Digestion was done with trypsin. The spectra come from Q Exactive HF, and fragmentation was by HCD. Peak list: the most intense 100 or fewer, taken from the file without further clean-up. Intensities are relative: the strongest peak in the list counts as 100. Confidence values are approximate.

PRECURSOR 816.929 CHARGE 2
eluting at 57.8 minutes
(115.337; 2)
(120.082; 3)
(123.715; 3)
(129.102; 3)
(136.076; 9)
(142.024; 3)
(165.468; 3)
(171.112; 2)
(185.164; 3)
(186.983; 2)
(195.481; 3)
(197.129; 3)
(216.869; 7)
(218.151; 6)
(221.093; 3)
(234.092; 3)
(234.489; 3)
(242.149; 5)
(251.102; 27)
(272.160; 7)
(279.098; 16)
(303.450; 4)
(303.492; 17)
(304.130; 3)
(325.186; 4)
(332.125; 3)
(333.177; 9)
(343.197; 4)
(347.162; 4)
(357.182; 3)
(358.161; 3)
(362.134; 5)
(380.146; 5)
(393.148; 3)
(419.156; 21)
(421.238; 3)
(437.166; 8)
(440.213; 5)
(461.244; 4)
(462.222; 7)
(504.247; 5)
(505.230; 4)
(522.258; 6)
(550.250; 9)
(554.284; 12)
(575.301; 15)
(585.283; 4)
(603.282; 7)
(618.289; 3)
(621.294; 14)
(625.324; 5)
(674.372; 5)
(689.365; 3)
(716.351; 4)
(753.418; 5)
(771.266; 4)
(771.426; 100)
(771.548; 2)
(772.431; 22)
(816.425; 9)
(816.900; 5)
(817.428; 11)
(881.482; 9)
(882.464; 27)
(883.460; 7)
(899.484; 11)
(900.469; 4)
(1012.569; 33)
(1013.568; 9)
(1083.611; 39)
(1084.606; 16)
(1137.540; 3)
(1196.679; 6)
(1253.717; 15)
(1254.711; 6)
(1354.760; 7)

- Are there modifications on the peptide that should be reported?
  No, nothing to report.

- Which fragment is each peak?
  218.151 (y2), 333.177 (y3), 462.222 (y4), 575.301 (y5), 674.372 (y6), 771.426 (y7), 899.484 (y8), 1012.569 (y9), 1083.611 (y10), 1196.679 (y11), 1253.717 (y12), 1354.760 (y13), 279.098 (b2), 380.146 (b3), 437.166 (b4), 550.250 (b5), 621.294 (b6), 129.102 (y1-H2O), 753.418 (y7-H2O), 881.482 (y8-H2O), 882.464 (y8-NH3), 362.134 (b3-H2O), 419.156 (b4-H2O), 603.282 (b6-H2O), 716.351 (b7-H2O), 251.102 (a2), 522.258 (a5), 171.112 (GL internal), 197.129 (PV internal), 242.149 (LQ internal), 272.160 (TGL internal), 325.186 (QPV internal), 343.197 (TGLA internal), 358.161 (LED internal), 554.284 (PVLED internal), 625.324 (PVLEDA internal), 136.076 (immonium Y), 772.431 (y7 13C), 883.460 (y8-NH3 13C), 1013.568 (y9 13C), 1084.606 (y10 13C), 1254.711 (y12 13C)

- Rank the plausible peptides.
  DYTGLALQPVLEDAK
Certainty: high

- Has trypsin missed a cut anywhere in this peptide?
  None present.

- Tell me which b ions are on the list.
  b2, b3, b4, b5 and b6.

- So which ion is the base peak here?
  At m/z 771.426 the ion is y7, which denotes the last 7 residues (PVLEDAK), charge 1+.

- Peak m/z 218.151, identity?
  m/z 218.151 is identified as y2, representing the last 2 residues (AK), charge 1+.